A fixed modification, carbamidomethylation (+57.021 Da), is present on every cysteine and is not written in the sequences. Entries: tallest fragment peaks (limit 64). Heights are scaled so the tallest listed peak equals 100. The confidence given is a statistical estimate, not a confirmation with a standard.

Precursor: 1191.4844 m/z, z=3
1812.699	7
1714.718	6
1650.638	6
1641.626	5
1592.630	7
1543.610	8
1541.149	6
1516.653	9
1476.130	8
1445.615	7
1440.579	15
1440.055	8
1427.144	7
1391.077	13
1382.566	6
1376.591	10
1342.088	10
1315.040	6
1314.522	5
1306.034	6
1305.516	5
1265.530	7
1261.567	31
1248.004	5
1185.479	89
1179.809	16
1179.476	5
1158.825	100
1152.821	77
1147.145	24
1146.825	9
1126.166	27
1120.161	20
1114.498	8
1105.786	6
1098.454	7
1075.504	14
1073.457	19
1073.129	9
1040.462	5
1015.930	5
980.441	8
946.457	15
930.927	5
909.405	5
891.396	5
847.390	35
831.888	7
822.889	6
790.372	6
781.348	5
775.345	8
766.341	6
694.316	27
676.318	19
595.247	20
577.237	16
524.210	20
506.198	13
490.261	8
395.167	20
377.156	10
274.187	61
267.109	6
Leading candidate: EQHEAVSQATTTEHLS[Phospho]EAS[Phospho]DGEEVGNGETDVR - 60%; alternatively EQHEAVSQAT[Phospho]TTEHLSEAS[Phospho]DGEEVGNGETDVR - 15%; alternatively EQHEAVSQATT[Phospho]TEHLSEAS[Phospho]DGEEVGNGETDVR - 10%; alternatively EQHEAVSQATTT[Phospho]EHLSEAS[Phospho]DGEEVGNGETDVR - 10%
The peaks do not settle the modification site.
Measured neutral mass: 3571.431 Da
Peak identities for the leading candidate:
1812.699	7 <y17-H3PO4>
1714.718	6 <?>
1650.638	6 <?>
1641.626	5 <b30-NH3 2+>
1592.630	7 <?>
1543.610	8 <?>
1541.149	6 <?>
1516.653	9 <y15-H3PO4>
1476.130	8 <y28-H3PO4 2+>
1445.615	7 <y14-H3PO4>
1440.579	15 <?>
1440.055	8 <y26 2+>
1427.144	7 <?>
1391.077	13 <y26-H3PO4 2+>
1382.566	6 <?>
1376.591	10 <y13>
1342.088	10 <?>
1315.040	6 <?>
1314.522	5 <?>
1306.034	6 <?>
1305.516	5 <?>
1265.530	7 <?>
1261.567	31 <y12>
1248.004	5 <y23-H3PO4 2+>
1185.479	89 <precursor-H2O 3+>
1179.809	16 <?>
1179.476	5 <?>
1158.825	100 <precursor-H3PO4 3+>
1152.821	77 <?>
1147.145	24 <?>
1146.825	9 <?>
1126.166	27 <?>
1120.161	20 <?>
1114.498	8 <?>
1105.786	6 <y30 3+>
1098.454	7 <?>
1075.504	14 <y10>
1073.457	19 <?>
1073.129	9 <?>
1040.462	5 <?>
1015.930	5 <?>
980.441	8 <b9>
946.457	15 <y9>
930.927	5 <b17-H3PO4 2+>
909.405	5 <b8>
891.396	5 <b8-H2O>
847.390	35 <y8>
831.888	7 <b15 2+>
822.889	6 <b15-H2O 2+>
790.372	6 <y7>
781.348	5 <b7>
775.345	8 <b14 2+>
766.341	6 <b14-H2O 2+>
694.316	27 <b6>
676.318	19 <?>
595.247	20 <b5>
577.237	16 <b5-H2O>
524.210	20 <b4>
506.198	13 <b4-H2O>
490.261	8 <y4>
395.167	20 <b3>
377.156	10 <b3-H2O>
274.187	61 <y2>
267.109	6 <HE internal>

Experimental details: organism=Arabidopsis thaliana. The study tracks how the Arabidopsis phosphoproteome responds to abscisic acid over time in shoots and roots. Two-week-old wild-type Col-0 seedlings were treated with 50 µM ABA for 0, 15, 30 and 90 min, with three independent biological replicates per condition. Digest: trypsin. The measurements used Q Exactive as the mass spectrometer and HCD for fragmentation.